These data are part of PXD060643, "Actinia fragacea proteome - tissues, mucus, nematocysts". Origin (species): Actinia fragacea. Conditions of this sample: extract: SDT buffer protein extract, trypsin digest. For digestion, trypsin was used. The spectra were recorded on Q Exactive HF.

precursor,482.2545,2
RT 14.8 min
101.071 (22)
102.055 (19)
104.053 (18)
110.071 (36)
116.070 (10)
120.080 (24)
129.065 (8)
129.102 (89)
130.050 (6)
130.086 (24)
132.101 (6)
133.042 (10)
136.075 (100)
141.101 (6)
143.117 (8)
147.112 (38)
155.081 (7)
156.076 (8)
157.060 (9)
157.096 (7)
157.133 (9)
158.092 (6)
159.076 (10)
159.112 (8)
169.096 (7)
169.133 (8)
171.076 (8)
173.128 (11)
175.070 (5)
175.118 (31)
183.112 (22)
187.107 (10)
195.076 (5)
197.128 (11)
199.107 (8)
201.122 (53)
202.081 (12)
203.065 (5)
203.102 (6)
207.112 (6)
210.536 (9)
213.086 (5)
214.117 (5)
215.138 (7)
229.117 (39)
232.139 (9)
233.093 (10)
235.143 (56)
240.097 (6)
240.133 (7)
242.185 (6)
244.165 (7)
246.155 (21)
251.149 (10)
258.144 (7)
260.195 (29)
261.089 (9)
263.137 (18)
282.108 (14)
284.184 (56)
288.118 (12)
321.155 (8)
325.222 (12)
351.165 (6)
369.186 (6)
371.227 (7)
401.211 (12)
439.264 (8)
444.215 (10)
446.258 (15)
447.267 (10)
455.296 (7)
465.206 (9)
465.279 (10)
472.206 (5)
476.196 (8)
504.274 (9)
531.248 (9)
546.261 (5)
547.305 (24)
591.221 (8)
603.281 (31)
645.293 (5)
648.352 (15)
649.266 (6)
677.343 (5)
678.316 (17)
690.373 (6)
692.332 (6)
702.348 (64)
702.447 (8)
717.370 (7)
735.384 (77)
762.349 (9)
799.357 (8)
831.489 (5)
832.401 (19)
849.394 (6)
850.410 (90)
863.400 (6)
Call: IDSTTGEIK
P(correct): 0.99
Modified residues: none
Theoretical neutral mass: 962.4920 Da
Intensity explained: 35%
Protein: Protocadherin-like protein (LOC116305706, A0A6P8J133)
Position in protein: 2376-2384
Precursor neutral mass: 962.494 Da
What each peak is:
102.055,imm. E
129.102,y1-H2O
130.086,y1-NH3
147.112,y1
201.122,a2
229.117,b2
242.185,y2-H2O
260.195,y2
288.118,internal-TGE
371.227,y3-H2O
446.258,y4
547.305,y5
648.352,y6
717.370,y7-H2O
735.384,y7
832.401,y8-H2O
850.410,y8